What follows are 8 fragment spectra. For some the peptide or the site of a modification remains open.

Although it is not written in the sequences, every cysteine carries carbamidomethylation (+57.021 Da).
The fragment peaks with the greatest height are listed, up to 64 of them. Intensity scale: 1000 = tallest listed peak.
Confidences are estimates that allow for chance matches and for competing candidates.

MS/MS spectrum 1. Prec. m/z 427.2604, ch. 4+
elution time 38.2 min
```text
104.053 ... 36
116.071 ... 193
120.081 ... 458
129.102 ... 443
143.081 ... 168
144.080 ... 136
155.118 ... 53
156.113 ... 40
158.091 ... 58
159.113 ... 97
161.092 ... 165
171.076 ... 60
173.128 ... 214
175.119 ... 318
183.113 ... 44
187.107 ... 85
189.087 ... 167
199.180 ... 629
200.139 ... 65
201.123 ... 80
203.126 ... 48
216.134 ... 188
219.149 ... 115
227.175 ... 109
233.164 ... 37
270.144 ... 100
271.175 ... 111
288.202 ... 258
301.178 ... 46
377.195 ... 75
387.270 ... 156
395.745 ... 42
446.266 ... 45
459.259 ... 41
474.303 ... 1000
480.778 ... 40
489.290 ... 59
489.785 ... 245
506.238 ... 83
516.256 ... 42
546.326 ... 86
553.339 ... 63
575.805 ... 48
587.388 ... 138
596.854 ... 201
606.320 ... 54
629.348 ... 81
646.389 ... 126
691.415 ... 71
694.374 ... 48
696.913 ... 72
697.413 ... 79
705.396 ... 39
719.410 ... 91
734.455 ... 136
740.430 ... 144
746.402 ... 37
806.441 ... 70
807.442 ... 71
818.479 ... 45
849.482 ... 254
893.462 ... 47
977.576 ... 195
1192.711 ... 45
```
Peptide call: LISTVSKKDFISVLR (very strong)
Mods: none
Precursor error: -0.8 ppm
Residues whose order the peaks leave open: none
Peak annotations:
```text
104.053 ... 36 "none"
116.071 ... 193 "none"
120.081 ... 458 "immonium F"
129.102 ... 443 "none"
143.081 ... 168 "none"
144.080 ... 136 "none"
155.118 ... 53 "none"
156.113 ... 40 "none"
158.091 ... 58 "y1-NH3+"
159.113 ... 97 "internal VS-CO"
161.092 ... 165 "internal ST-CO"
171.076 ... 60 "internal ST-H2O"
173.128 ... 214 "internal IS-CO"
175.119 ... 318 "y1+"
183.113 ... 44 "internal IS-H2O"
187.107 ... 85 "internal VS"
189.087 ... 167 "internal ST"
199.180 ... 629 "a2+"
200.139 ... 65 "none"
201.123 ... 80 "internal IS"
203.126 ... 48 "none"
216.134 ... 188 "internal SK"
219.149 ... 115 "none"
227.175 ... 109 "b2+"
233.164 ... 37 "none"
270.144 ... 100 "none"
271.175 ... 111 "y2-NH3+"
288.202 ... 258 "y2+"
301.178 ... 46 "none"
377.195 ... 75 "none"
387.270 ... 156 "y3+"
395.745 ... 42 "none"
446.266 ... 45 "none"
459.259 ... 41 "internal SKKD"
474.303 ... 1000 "y4+"
480.778 ... 40 "y8-NH3++"
489.290 ... 59 "y8++"
489.785 ... 245 "none"
506.238 ... 83 "none"
516.256 ... 42 "none"
546.326 ... 86 "none"
553.339 ... 63 "y9++"
575.805 ... 48 "none"
587.388 ... 138 "y5+"
596.854 ... 201 "y10++"
606.320 ... 54 "none"
629.348 ... 81 "none"
646.389 ... 126 "y11++"
691.415 ... 71 "none"
694.374 ... 48 "none"
696.913 ... 72 "y12++"
697.413 ... 79 "y12++ isotope"
705.396 ... 39 "none"
719.410 ... 91 "none"
734.455 ... 136 "y6+"
740.430 ... 144 "y13++"
746.402 ... 37 "none"
806.441 ... 70 "none"
807.442 ... 71 "none"
818.479 ... 45 "none"
849.482 ... 254 "y7+"
893.462 ... 47 "none"
977.576 ... 195 "y8+"
1192.711 ... 45 "y10+"
```

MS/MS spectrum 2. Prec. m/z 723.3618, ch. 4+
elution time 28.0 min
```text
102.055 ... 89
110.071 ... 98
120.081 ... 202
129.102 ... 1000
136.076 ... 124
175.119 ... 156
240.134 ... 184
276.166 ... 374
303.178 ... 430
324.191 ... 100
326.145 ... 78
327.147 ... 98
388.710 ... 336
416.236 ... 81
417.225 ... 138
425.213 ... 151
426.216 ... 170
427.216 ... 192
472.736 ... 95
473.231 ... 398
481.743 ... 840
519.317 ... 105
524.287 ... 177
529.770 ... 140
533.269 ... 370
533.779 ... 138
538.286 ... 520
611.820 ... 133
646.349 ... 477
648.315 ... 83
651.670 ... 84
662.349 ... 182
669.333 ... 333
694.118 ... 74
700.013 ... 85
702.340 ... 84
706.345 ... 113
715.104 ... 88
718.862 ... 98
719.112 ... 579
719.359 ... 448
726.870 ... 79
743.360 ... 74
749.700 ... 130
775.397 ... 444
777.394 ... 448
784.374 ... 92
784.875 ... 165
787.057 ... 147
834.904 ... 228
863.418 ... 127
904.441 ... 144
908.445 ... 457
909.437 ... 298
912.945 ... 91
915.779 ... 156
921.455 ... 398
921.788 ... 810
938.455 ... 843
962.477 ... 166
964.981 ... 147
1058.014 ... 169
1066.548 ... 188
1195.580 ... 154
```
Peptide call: KPRHQEGEIFDTEKEKYEITEQR (very strong)
Mods: none
Precursor error: -2.6 ppm
Residues whose order the peaks leave open: P2-H4, T20-E21
Peak annotations:
```text
102.055 ... 89 "immonium E"
110.071 ... 98 "immonium H"
120.081 ... 202 "immonium F"
129.102 ... 1000 "none"
136.076 ... 124 "immonium Y"
175.119 ... 156 "y1+"
240.134 ... 184 "none"
276.166 ... 374 "none"
303.178 ... 430 "y2+"
324.191 ... 100 "b5++"
326.145 ... 78 "none"
327.147 ... 98 "none"
388.710 ... 336 "b6++"
416.236 ... 81 "none"
417.225 ... 138 "b7++"
425.213 ... 151 "none"
426.216 ... 170 "none"
427.216 ... 192 "none"
472.736 ... 95 "b8-H2O++"
473.231 ... 398 "b8-NH3++"
481.743 ... 840 "b8++"
519.317 ... 105 "b4+"
524.287 ... 177 "none"
529.770 ... 140 "b9-NH3++"
533.269 ... 370 "y4+"
533.779 ... 138 "y8++"
538.286 ... 520 "b9++"
611.820 ... 133 "b10++"
646.349 ... 477 "y5+"
648.315 ... 83 "none"
651.670 ... 84 "b16+++"
662.349 ... 182 "y10++"
669.333 ... 333 "b11++"
694.118 ... 74 "none"
700.013 ... 85 "none"
702.340 ... 84 "none"
706.345 ... 113 "none"
715.104 ... 88 "none"
718.862 ... 98 "p-H2O++++"
719.112 ... 579 "p-NH3++++"
719.359 ... 448 "p-NH3++++ isotope"
726.870 ... 79 "y11++"
743.360 ... 74 "none"
749.700 ... 130 "none"
775.397 ... 444 "y6+"
777.394 ... 448 "y12++"
784.374 ... 92 "b13++"
784.875 ... 165 "b13++ isotope"
787.057 ... 147 "none"
834.904 ... 228 "y13++"
863.418 ... 127 "b21+++"
904.441 ... 144 "b15-NH3++"
908.445 ... 457 "y14++"
909.437 ... 298 "none"
912.945 ... 91 "b15++"
915.779 ... 156 "none"
921.455 ... 398 "y22+++"
921.788 ... 810 "y22+++ isotope"
938.455 ... 843 "y7+"
962.477 ... 166 "b8+"
964.981 ... 147 "y15++"
1058.014 ... 169 "y17++"
1066.548 ... 188 "y8+"
1195.580 ... 154 "y9+"
```

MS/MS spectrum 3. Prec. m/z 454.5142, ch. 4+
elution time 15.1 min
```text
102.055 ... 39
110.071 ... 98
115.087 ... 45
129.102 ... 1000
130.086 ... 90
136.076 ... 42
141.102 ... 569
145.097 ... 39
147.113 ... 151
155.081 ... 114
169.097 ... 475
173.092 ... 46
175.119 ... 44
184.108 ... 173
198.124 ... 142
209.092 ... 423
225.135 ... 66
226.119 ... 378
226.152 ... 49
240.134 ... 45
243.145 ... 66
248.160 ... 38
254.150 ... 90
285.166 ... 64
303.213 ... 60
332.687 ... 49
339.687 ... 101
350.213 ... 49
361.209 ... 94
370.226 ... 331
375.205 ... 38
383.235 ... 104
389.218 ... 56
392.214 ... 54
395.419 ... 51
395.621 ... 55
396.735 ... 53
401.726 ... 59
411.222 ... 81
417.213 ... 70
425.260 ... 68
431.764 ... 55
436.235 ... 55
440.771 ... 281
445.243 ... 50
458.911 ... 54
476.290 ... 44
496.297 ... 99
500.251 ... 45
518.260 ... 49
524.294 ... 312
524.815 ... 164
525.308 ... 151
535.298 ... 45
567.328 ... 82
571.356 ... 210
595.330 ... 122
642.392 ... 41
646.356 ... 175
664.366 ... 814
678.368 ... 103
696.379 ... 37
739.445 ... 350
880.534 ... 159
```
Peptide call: RGAPAAATAPAPTAHKAKK (strong)
Mods: none
Precursor error: +0.1 ppm
Residues whose order the peaks leave open: R1-A3, P4-A6, P12-K18
Peak annotations:
```text
102.055 ... 39 "none"
110.071 ... 98 "immonium H"
115.087 ... 45 "none"
129.102 ... 1000 "y1-H2O+"
130.086 ... 90 "y1-NH3+"
136.076 ... 42 "none"
141.102 ... 569 "none"
145.097 ... 39 "none"
147.113 ... 151 "y1+"
155.081 ... 114 "none"
169.097 ... 475 "none"
173.092 ... 46 "none"
175.119 ... 44 "none"
184.108 ... 173 "none"
198.124 ... 142 "none"
209.092 ... 423 "none"
225.135 ... 66 "none"
226.119 ... 378 "internal GAP"
226.152 ... 49 "none"
240.134 ... 45 "internal APA"
243.145 ... 66 "none"
248.160 ... 38 "none"
254.150 ... 90 "none"
285.166 ... 64 "b3+"
303.213 ... 60 "none"
332.687 ... 49 "none"
339.687 ... 101 "b8-H2O++"
350.213 ... 49 "y10+++"
361.209 ... 94 "none"
370.226 ... 331 "none"
375.205 ... 38 "b9-H2O++"
383.235 ... 104 "none"
389.218 ... 56 "none"
392.214 ... 54 "none"
395.419 ... 51 "none"
395.621 ... 55 "none"
396.735 ... 53 "none"
401.726 ... 59 "none"
411.222 ... 81 "none"
417.213 ... 70 "none"
425.260 ... 68 "none"
431.764 ... 55 "y8-H2O++"
436.235 ... 55 "none"
440.771 ... 281 "y8++"
445.243 ... 50 "none"
458.911 ... 54 "none"
476.290 ... 44 "y9++"
496.297 ... 99 "a6+"
500.251 ... 45 "none"
518.260 ... 49 "none"
524.294 ... 312 "b6+"
524.815 ... 164 "y10++"
525.308 ... 151 "none"
535.298 ... 45 "internal PTAHK"
567.328 ... 82 "none"
571.356 ... 210 "none"
595.330 ... 122 "b7+"
642.392 ... 41 "none"
646.356 ... 175 "none"
664.366 ... 814 "none"
678.368 ... 103 "b8-H2O+"
696.379 ... 37 "b8+"
739.445 ... 350 "none"
880.534 ... 159 "y8+"
```

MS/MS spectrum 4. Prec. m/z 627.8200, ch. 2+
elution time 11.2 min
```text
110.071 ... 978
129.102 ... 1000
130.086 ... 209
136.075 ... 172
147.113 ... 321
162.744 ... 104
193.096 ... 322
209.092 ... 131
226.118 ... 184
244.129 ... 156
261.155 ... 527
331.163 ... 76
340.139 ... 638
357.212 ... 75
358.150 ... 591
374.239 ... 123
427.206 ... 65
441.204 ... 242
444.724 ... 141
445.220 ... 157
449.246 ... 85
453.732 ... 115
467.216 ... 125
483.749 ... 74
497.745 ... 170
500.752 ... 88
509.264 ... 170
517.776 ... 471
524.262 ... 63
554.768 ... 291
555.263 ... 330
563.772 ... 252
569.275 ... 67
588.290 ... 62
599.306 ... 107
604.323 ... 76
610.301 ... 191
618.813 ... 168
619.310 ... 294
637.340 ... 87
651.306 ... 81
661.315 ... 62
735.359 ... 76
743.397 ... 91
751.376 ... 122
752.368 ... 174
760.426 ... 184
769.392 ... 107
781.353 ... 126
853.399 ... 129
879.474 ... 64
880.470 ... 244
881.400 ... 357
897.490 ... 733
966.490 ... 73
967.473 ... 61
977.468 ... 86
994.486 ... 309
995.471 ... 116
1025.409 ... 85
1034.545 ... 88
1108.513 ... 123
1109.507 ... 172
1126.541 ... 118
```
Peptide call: GYHHRTEINK (weak); else GYHHRTELNK (weak)
Mass alone cannot separate the I and L versions.
Peak annotations, taking the likeliest candidate:
```text
110.071 ... 978 "immonium H"
129.102 ... 1000 "y1-H2O+"
130.086 ... 209 "y1-NH3+"
136.075 ... 172 "immonium Y"
147.113 ... 321 "y1+"
162.744 ... 104 "none"
193.096 ... 322 "a2+"
209.092 ... 131 "none"
226.118 ... 184 "none"
244.129 ... 156 "y2-NH3+"
261.155 ... 527 "y2+"
331.163 ... 76 "none"
340.139 ... 638 "b3-H2O+"
357.212 ... 75 "y3-NH3+"
358.150 ... 591 "b3+"
374.239 ... 123 "y3+"
427.206 ... 65 "none"
441.204 ... 242 "b7++"
444.724 ... 141 "none"
445.220 ... 157 "none"
449.246 ... 85 "y7++"
453.732 ... 115 "none"
467.216 ... 125 "none"
483.749 ... 74 "none"
497.745 ... 170 "b8++"
500.752 ... 88 "none"
509.264 ... 170 "y8-NH3++"
517.776 ... 471 "y8++"
524.262 ... 63 "none"
554.768 ... 291 "b9++"
555.263 ... 330 "none"
563.772 ... 252 "none"
569.275 ... 67 "none"
588.290 ... 62 "none"
599.306 ... 107 "y9++"
604.323 ... 76 "y5+"
610.301 ... 191 "none"
618.813 ... 168 "p-H2O++"
619.310 ... 294 "p-NH3++"
637.340 ... 87 "none"
651.306 ... 81 "b5+"
661.315 ... 62 "none"
735.359 ... 76 "none"
743.397 ... 91 "y6-NH3+"
751.376 ... 122 "none"
752.368 ... 174 "b6+"
760.426 ... 184 "y6+"
769.392 ... 107 "none"
781.353 ... 126 "none"
853.399 ... 129 "a7+"
879.474 ... 64 "y7-H2O+"
880.470 ... 244 "y7-NH3+"
881.400 ... 357 "b7+"
897.490 ... 733 "y7+"
966.490 ... 73 "a8+"
967.473 ... 61 "none"
977.468 ... 86 "b8-NH3+"
994.486 ... 309 "b8+"
995.471 ... 116 "none"
1025.409 ... 85 "none"
1034.545 ... 88 "y8+"
1108.513 ... 123 "b9+"
1109.507 ... 172 "none"
1126.541 ... 118 "none"
```

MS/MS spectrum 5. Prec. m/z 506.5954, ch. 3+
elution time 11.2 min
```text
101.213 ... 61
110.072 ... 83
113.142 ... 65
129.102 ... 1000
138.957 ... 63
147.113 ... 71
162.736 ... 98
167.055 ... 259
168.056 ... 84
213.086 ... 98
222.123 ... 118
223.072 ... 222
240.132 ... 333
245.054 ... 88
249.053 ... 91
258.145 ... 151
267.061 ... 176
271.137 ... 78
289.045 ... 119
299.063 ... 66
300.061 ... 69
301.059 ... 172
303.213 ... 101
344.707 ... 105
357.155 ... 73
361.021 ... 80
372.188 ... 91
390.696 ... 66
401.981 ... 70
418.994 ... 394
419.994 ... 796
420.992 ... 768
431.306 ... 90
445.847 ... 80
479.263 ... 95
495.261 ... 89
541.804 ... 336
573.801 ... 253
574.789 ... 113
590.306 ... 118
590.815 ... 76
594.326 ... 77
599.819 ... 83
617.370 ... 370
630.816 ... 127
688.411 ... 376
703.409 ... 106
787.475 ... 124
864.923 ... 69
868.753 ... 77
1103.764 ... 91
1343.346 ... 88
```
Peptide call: EKNPDM(+15.99)VAGEKRK (very strong)
Mods: oxidation on M6
Precursor error: -1.6 ppm
Residues whose order the peaks leave open: E1-K2, P4-M6, G9-E10
Peak annotations:
```text
101.213 ... 61 "none"
110.072 ... 83 "none"
113.142 ... 65 "none"
129.102 ... 1000 "y1-H2O+"
138.957 ... 63 "none"
147.113 ... 71 "y1+"
162.736 ... 98 "none"
167.055 ... 259 "none"
168.056 ... 84 "none"
213.086 ... 98 "none"
222.123 ... 118 "none"
223.072 ... 222 "none"
240.132 ... 333 "b2-H2O+"
245.054 ... 88 "none"
249.053 ... 91 "none"
258.145 ... 151 "b2+"
267.061 ... 176 "none"
271.137 ... 78 "none"
289.045 ... 119 "none"
299.063 ... 66 "none"
300.061 ... 69 "none"
301.059 ... 172 "none"
303.213 ... 101 "y2+"
344.707 ... 105 "y6++"
357.155 ... 73 "b6-H2O++"
361.021 ... 80 "none"
372.188 ... 91 "b3+"
390.696 ... 66 "none"
401.981 ... 70 "none"
418.994 ... 394 "none"
419.994 ... 796 "none"
420.992 ... 768 "none"
431.306 ... 90 "y3+"
445.847 ... 80 "none"
479.263 ... 95 "none"
495.261 ... 89 "none"
541.804 ... 336 "y10-CH4SO++"
573.801 ... 253 "y10++"
574.789 ... 113 "none"
590.306 ... 118 "none"
590.815 ... 76 "none"
594.326 ... 77 "none"
599.819 ... 83 "none"
617.370 ... 370 "y5+"
630.816 ... 127 "y11++"
688.411 ... 376 "y6+"
703.409 ... 106 "none"
787.475 ... 124 "y7+"
864.923 ... 69 "none"
868.753 ... 77 "none"
1103.764 ... 91 "none"
1343.346 ... 88 "none"
```

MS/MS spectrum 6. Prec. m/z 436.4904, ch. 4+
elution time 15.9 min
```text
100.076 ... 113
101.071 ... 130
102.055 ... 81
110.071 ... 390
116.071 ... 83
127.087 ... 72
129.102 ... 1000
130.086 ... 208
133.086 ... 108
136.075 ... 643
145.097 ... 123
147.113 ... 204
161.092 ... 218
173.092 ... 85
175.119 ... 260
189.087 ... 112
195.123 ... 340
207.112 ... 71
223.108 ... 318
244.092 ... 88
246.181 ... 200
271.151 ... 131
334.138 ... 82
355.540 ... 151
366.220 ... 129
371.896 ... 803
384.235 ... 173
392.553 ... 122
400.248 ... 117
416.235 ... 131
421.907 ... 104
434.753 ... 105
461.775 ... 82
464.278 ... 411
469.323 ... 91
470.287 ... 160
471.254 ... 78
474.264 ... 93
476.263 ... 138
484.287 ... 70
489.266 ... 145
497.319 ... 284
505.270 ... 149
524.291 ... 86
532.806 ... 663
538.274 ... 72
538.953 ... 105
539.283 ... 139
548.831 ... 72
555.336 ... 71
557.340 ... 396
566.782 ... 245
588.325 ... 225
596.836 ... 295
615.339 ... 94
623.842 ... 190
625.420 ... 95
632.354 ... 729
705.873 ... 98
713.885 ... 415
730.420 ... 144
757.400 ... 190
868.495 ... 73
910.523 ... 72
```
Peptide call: KTSYAQHQQVRQIR (very strong)
Mods: none
Precursor error: -0.6 ppm
Residues whose order the peaks leave open: Q9-I13
Peak annotations:
```text
100.076 ... 113 "none"
101.071 ... 130 "immonium Q"
102.055 ... 81 "none"
110.071 ... 390 "immonium H"
116.071 ... 83 "none"
127.087 ... 72 "none"
129.102 ... 1000 "none"
130.086 ... 208 "none"
133.086 ... 108 "none"
136.075 ... 643 "immonium Y"
145.097 ... 123 "none"
147.113 ... 204 "none"
161.092 ... 218 "internal TS-CO"
173.092 ... 85 "none"
175.119 ... 260 "y1+"
189.087 ... 112 "internal TS"
195.123 ... 340 "none"
207.112 ... 71 "none"
223.108 ... 318 "none"
244.092 ... 88 "none"
246.181 ... 200 "none"
271.151 ... 131 "none"
334.138 ... 82 "none"
355.540 ... 151 "y8+++"
366.220 ... 129 "none"
371.896 ... 803 "none"
384.235 ... 173 "internal QVR"
392.553 ... 122 "none"
400.248 ... 117 "y6++"
416.235 ... 131 "none"
421.907 ... 104 "y10+++"
434.753 ... 105 "none"
461.775 ... 82 "none"
464.278 ... 411 "y7++"
469.323 ... 91 "none"
470.287 ... 160 "none"
471.254 ... 78 "none"
474.264 ... 93 "none"
476.263 ... 138 "y11+++"
484.287 ... 70 "none"
489.266 ... 145 "none"
497.319 ... 284 "internal VRQI"
505.270 ... 149 "y12+++"
524.291 ... 86 "y8-NH3++"
532.806 ... 663 "y8++"
538.274 ... 72 "none"
538.953 ... 105 "y13+++"
539.283 ... 139 "y13+++ isotope"
548.831 ... 72 "none"
555.336 ... 71 "y4-NH3+"
557.340 ... 396 "none"
566.782 ... 245 "none"
588.325 ... 225 "y9-NH3++"
596.836 ... 295 "y9++"
615.339 ... 94 "none"
623.842 ... 190 "y10-NH3++"
625.420 ... 95 "none"
632.354 ... 729 "y10++"
705.873 ... 98 "none"
713.885 ... 415 "y11++"
730.420 ... 144 "none"
757.400 ... 190 "y12++"
868.495 ... 73 "none"
910.523 ... 72 "y7-NH3+"
```

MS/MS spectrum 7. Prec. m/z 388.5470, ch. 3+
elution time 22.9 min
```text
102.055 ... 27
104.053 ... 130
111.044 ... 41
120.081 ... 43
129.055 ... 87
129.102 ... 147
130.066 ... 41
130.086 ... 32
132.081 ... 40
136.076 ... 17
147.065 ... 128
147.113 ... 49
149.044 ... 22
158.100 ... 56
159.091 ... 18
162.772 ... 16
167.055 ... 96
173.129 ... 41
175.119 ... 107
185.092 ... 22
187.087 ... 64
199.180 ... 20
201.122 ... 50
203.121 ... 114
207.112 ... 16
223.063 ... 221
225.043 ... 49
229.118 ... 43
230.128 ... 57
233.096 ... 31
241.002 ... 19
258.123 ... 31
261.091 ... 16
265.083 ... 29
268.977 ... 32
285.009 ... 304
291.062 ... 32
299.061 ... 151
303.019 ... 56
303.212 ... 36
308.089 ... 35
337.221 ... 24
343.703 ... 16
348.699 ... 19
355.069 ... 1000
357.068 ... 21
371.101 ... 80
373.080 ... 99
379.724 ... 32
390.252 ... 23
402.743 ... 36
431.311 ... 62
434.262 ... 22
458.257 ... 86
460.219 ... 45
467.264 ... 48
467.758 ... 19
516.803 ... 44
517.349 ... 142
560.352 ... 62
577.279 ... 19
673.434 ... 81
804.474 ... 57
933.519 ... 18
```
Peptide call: MVEMLEKKR (very strong)
Mods: none
Precursor error: -0.9 ppm
Residues whose order the peaks leave open: none
Peak annotations:
```text
102.055 ... 27 "immonium E"
104.053 ... 130 "immonium M"
111.044 ... 41 "none"
120.081 ... 43 "none"
129.055 ... 87 "none"
129.102 ... 147 "none"
130.066 ... 41 "none"
130.086 ... 32 "none"
132.081 ... 40 "none"
136.076 ... 17 "none"
147.065 ... 128 "none"
147.113 ... 49 "none"
149.044 ... 22 "none"
158.100 ... 56 "none"
159.091 ... 18 "none"
162.772 ... 16 "none"
167.055 ... 96 "none"
173.129 ... 41 "none"
175.119 ... 107 "y1+"
185.092 ... 22 "none"
187.087 ... 64 "none"
199.180 ... 20 "none"
201.122 ... 50 "none"
203.121 ... 114 "a2+"
207.112 ... 16 "none"
223.063 ... 221 "none"
225.043 ... 49 "none"
229.118 ... 43 "none"
230.128 ... 57 "none"
233.096 ... 31 "none"
241.002 ... 19 "none"
258.123 ... 31 "none"
261.091 ... 16 "none"
265.083 ... 29 "none"
268.977 ... 32 "none"
285.009 ... 304 "none"
291.062 ... 32 "none"
299.061 ... 151 "none"
303.019 ... 56 "none"
303.212 ... 36 "y2+"
308.089 ... 35 "none"
337.221 ... 24 "y5++"
343.703 ... 16 "none"
348.699 ... 19 "none"
355.069 ... 1000 "none"
357.068 ... 21 "none"
371.101 ... 80 "none"
373.080 ... 99 "none"
379.724 ... 32 "none"
390.252 ... 23 "none"
402.743 ... 36 "y6++"
431.311 ... 62 "y3+"
434.262 ... 22 "none"
458.257 ... 86 "y7-H2O++"
460.219 ... 45 "none"
467.264 ... 48 "y7++"
467.758 ... 19 "none"
516.803 ... 44 "y8++"
517.349 ... 142 "none"
560.352 ... 62 "y4+"
577.279 ... 19 "none"
673.434 ... 81 "y5+"
804.474 ... 57 "y6+"
933.519 ... 18 "y7+"
```

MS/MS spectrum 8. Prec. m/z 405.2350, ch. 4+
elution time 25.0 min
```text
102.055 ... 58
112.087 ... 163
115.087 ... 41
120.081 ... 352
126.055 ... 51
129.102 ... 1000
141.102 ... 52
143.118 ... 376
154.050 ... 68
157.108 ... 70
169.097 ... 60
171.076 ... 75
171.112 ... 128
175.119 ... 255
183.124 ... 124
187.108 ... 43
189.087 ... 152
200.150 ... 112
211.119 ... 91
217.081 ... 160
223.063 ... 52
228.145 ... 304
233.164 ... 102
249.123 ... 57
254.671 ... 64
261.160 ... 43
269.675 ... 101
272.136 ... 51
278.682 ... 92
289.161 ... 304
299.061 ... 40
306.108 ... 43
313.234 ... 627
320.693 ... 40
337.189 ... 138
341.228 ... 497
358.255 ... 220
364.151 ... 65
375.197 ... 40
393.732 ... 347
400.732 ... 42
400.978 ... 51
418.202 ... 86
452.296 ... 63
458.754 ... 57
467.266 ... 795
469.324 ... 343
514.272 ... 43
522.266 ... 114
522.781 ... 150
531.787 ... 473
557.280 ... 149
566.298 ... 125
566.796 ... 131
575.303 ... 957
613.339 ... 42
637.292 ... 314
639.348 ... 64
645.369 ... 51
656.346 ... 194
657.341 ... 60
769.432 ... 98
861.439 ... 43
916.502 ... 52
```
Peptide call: RALKSEFLVRENR (very strong)
Mods: none
Precursor error: -0.1 ppm
Residues whose order the peaks leave open: R1-A2, V9-R10
Peak annotations:
```text
102.055 ... 58 "immonium E"
112.087 ... 163 "immonium R-NH3"
115.087 ... 41 "none"
120.081 ... 352 "immonium F"
126.055 ... 51 "none"
129.102 ... 1000 "none"
141.102 ... 52 "none"
143.118 ... 376 "none"
154.050 ... 68 "none"
157.108 ... 70 "y1-H2O+"
169.097 ... 60 "none"
171.076 ... 75 "none"
171.112 ... 128 "none"
175.119 ... 255 "y1+"
183.124 ... 124 "none"
187.108 ... 43 "none"
189.087 ... 152 "internal SE-CO"
200.150 ... 112 "a2+"
211.119 ... 91 "b2-NH3+"
217.081 ... 160 "internal SE"
223.063 ... 52 "none"
228.145 ... 304 "b2+"
233.164 ... 102 "internal FL-CO"
249.123 ... 57 "none"
254.671 ... 64 "none"
261.160 ... 43 "internal FL"
269.675 ... 101 "b5-H2O++"
272.136 ... 51 "y2-NH3+"
278.682 ... 92 "b5++"
289.161 ... 304 "y2+"
299.061 ... 40 "none"
306.108 ... 43 "none"
313.234 ... 627 "a3+"
320.693 ... 40 "none"
337.189 ... 138 "y5++"
341.228 ... 497 "b3+"
358.255 ... 220 "none"
364.151 ... 65 "internal SEF"
375.197 ... 40 "none"
393.732 ... 347 "y6++"
400.732 ... 42 "p-H2O++++"
400.978 ... 51 "p-NH3++++"
418.202 ... 86 "y3+"
452.296 ... 63 "b4-NH3+"
458.754 ... 57 "y7-NH3++"
467.266 ... 795 "y7++"
469.324 ... 343 "b4+"
514.272 ... 43 "none"
522.266 ... 114 "none"
522.781 ... 150 "y8-H2O++"
531.787 ... 473 "y8++"
557.280 ... 149 "y4-NH3+"
566.298 ... 125 "y9-H2O++"
566.796 ... 131 "y9-NH3++"
575.303 ... 957 "y9++"
613.339 ... 42 "none"
637.292 ... 314 "none"
639.348 ... 64 "y10++"
645.369 ... 51 "none"
656.346 ... 194 "y5-NH3+"
657.341 ... 60 "none"
769.432 ... 98 "y6-NH3+"
861.439 ... 43 "none"
916.502 ... 52 "y7-NH3+"
```

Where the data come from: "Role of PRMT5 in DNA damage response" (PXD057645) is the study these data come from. The sample is from Homo sapiens. Peptides were produced with trypsin as the protease. Acquisition details: instrument Orbitrap Exploris 240, fragmentation HCD.